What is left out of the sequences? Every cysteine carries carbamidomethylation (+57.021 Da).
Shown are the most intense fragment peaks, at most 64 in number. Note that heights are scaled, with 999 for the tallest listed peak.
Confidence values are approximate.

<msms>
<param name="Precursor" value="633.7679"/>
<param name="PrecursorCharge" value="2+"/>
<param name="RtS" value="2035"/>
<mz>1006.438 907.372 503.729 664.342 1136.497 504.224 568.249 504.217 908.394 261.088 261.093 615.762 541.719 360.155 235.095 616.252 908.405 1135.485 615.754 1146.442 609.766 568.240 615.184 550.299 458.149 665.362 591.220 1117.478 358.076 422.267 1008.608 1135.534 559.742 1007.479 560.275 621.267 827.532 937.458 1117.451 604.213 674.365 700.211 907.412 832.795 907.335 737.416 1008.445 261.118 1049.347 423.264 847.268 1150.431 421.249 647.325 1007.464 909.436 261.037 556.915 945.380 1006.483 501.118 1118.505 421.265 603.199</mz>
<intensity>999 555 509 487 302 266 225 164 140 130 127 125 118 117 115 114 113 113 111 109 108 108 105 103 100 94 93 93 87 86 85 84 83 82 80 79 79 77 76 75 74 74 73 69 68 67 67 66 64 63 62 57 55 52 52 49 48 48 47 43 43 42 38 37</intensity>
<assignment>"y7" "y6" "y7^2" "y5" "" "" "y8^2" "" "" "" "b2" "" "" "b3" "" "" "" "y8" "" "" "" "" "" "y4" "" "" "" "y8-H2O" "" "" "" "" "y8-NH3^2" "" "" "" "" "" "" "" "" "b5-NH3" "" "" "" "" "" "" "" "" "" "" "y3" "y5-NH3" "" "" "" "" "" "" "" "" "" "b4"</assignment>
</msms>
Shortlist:
- MEVY[Phospho]NEFVR 99%
Chemical formula: C53H80N13O19PS
Monoisotopic mass: 1265.5152 Da
Mass error: +4.8 ppm
Matched intensity: 45%
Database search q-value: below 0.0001
Protein: Probable ATP-dependent RNA helicase DDX10 (DDX10, Q13206)
Organism: Homo sapiens
Precursor neutral mass: 1265.521 Da

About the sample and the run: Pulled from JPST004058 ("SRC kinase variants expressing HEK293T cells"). organism=Homo sapiens. Sample details: strain: HEK293T; material: cell lysate; extract: TiO2 phosphopeptide enrichment. The protease here was trypsin.